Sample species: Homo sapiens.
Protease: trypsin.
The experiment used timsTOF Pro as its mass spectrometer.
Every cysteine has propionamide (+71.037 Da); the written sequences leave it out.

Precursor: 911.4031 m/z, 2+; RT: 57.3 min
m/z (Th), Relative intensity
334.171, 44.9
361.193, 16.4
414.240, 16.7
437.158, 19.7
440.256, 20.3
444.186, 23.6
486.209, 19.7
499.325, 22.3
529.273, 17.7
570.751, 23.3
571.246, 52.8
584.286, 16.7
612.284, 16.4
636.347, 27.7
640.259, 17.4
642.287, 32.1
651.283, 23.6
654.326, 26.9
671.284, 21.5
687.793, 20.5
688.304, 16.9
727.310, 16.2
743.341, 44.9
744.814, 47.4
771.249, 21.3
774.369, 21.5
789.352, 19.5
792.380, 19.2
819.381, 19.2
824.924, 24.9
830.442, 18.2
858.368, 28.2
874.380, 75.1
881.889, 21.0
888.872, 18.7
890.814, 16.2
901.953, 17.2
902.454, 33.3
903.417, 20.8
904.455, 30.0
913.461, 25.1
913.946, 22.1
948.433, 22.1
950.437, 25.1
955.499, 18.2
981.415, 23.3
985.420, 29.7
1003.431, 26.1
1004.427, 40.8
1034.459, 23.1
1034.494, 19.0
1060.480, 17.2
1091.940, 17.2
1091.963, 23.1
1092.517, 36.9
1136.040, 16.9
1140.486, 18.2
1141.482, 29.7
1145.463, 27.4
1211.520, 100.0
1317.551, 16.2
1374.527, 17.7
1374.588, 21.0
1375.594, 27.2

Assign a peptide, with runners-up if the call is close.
{"GLYNYAHEMTHGASDR": "near certain, 99%"}

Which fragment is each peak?
334.171,b3
486.209,internal NYAH
570.751,y10 2+
642.287,y6
687.793,b12 2+
743.341,y7
744.814,y13 2+
819.381,b7
874.380,y8
948.433,b8
985.420,y9-H2O
1003.431,y9
1140.486,y10
1211.520,y11
1317.551,b11
1374.588,b12
1375.594,b12 isotope

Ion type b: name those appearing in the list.
b3, b7, b8, b11 and b12.